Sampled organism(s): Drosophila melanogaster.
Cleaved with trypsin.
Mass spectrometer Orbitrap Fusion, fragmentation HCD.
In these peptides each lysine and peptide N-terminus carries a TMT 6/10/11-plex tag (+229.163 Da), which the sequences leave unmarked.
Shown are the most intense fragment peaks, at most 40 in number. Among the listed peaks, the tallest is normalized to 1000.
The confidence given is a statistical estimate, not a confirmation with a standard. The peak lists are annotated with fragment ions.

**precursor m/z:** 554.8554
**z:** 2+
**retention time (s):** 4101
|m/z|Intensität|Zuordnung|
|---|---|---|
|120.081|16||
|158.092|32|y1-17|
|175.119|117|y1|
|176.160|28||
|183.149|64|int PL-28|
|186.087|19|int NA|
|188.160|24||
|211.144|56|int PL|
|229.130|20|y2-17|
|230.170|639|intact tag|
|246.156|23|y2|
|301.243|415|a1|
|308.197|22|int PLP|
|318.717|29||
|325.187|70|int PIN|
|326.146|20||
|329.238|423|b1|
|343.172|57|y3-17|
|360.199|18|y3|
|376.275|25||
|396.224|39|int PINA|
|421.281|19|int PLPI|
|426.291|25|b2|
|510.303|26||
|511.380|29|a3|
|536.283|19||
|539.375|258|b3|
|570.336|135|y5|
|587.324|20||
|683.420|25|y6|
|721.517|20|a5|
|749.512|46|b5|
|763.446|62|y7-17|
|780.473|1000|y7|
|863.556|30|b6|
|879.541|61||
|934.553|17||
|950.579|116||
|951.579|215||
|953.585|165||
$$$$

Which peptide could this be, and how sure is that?
VPLPINAR
Confidence in the match: 0.99

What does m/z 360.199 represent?
The ion observed at m/z 360.199 is y3. It represents the last 3 residues (NAR), charge 1+.

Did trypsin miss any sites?
There are none.